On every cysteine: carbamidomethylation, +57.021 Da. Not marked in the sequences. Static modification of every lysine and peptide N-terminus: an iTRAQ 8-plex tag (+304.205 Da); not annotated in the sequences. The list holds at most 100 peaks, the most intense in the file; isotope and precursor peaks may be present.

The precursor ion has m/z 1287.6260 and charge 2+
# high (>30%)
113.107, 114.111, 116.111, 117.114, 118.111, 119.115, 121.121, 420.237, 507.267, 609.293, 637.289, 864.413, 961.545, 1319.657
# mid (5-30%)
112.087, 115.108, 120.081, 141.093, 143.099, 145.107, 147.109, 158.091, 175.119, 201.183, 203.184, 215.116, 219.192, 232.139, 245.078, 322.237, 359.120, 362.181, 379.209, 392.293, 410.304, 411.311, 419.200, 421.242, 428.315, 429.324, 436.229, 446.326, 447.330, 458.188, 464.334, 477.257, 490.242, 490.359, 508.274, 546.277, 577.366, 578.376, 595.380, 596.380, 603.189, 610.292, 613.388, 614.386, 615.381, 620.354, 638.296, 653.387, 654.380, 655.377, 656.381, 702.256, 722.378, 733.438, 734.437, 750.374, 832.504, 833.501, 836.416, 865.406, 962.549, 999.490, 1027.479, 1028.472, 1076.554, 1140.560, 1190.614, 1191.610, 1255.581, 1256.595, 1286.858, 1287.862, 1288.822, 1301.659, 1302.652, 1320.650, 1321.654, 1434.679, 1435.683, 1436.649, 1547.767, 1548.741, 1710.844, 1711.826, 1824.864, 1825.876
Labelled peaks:
112.087 imm. R-NH3
113.107 reporter
114.111 reporter
115.108 reporter
116.111 reporter
117.114 reporter
118.111 reporter
119.115 reporter
121.121 reporter
158.091 y1-NH3
175.119 y1
215.116 y2-NH3
232.139 y2
245.078 int DE
359.120 int DEN
362.181 y3-NH3
379.209 y3
419.200 y4-NH3
420.237 b1
421.242 b1 13C
436.229 y4
458.188 int NDEV
477.257 b2
490.242 y5-NH3
507.267 y5
508.274 y5 13C
609.293 a3
610.292 a3 13C
620.354 y6
637.289 b3
638.296 b3 13C
722.378 a4
733.438 y7
734.437 y7 13C
750.374 b4
832.504 y8
833.501 y8 13C
836.416 a5
864.413 b5
961.545 y9
962.549 y9 13C
999.490 a6
1027.479 b6
1076.554 y10
1140.560 b7
1190.614 y11
1191.610 y11 13C
1255.581 b8
1256.595 b8 13C
1301.659 y12-H2O
1302.652 y12-H2O 13C
1319.657 y12
1320.650 y12 13C
1321.654 y12 13C2
1434.679 y13
1435.683 y13 13C
1547.767 y14
1710.844 y15
1824.864 y16
1825.876 y16 13C
Peptide: DGCLNYIDENDEVLIAGFGR
Confidence in the match: high, 99%
Next best: nothing close
Modifications: only the fixed ones; Theoretical neutral mass: 2573.2375 Da; Precursor mass error: -0.0 ppm; Bonds covered: 19 of 19; Organism: Phaeodactylum tricornutum; Observed mass: 2573.237 Da; Stretches of unproven order: none

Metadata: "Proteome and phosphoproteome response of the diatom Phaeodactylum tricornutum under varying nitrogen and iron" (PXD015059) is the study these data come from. Species sampled: Phaeodactylum tricornutum. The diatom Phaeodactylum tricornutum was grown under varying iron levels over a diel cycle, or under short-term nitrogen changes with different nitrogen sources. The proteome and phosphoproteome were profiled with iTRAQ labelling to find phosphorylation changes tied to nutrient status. Sample details: material: cells. Proteins were cut into peptides with trypsin. MS instrument: LTQ Orbitrap Velos.